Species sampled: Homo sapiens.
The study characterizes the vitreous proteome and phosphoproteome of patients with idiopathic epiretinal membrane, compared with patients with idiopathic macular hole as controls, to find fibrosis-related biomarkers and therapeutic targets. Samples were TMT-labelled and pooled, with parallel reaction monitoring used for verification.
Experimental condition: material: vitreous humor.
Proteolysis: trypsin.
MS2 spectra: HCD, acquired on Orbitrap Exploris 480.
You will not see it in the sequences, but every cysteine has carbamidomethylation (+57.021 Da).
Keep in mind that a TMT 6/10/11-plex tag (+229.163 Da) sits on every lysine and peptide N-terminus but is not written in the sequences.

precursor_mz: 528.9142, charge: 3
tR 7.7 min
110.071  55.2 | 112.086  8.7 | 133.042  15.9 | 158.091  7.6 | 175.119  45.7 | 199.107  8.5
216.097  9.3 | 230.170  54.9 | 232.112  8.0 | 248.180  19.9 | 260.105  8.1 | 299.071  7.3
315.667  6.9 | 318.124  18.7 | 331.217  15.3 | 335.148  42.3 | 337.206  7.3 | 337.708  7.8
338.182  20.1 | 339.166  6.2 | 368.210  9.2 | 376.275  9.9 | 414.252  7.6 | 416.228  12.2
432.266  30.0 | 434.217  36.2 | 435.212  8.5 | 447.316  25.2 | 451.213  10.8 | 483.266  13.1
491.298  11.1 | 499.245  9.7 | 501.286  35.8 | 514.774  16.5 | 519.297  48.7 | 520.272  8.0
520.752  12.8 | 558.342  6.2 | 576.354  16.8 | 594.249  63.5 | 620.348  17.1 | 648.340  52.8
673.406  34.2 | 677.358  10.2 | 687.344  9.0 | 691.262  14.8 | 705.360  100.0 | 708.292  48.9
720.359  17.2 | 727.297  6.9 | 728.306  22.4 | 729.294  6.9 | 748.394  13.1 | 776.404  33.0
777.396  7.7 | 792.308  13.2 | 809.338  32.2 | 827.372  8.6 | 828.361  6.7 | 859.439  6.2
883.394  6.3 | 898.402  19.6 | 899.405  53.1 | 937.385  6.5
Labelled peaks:
* 175.119 = y1+ +R
* 335.148 = y2+ +C
* 434.217 = y3+ +V
* 594.249 = y4+ +C
* 708.292 = y5+ +N
* 809.338 = y6+ +T
* 331.217 = b1+ +T
* 432.266 = b2+ +T
* 519.297 = b3+ +S
* 648.340 = b4+ +E
* 705.360 = b5+ +G
* 776.404 = b6+ +A
* 158.091 = y1-NH3+
* 318.124 = y2-NH3+
* 691.262 = y5-NH3+
* 792.308 = y6-NH3+
* 414.252 = b2-H2O+
* 501.286 = b3-H2O+
* 687.344 = b5-H2O+
* 859.439 = b7-H2O+
* 491.298 = a3+
* 620.348 = a4+
* 216.097 = internal-TN
* 232.112 = internal-CV-CO
* 260.105 = internal-CV
* 112.086 = Imm-R-NH3
* 133.042 = Imm-C(cam)
* 230.170 = cleaved tag
Peptide: TTSEGATNCVCR (confident, 99%)
Chemical formula: C58[13C]4H106N19[15N]O24S2 | Explained intensity: 61% | Bonds covered: 11 of 11 | Observed mass: 1583.721 Da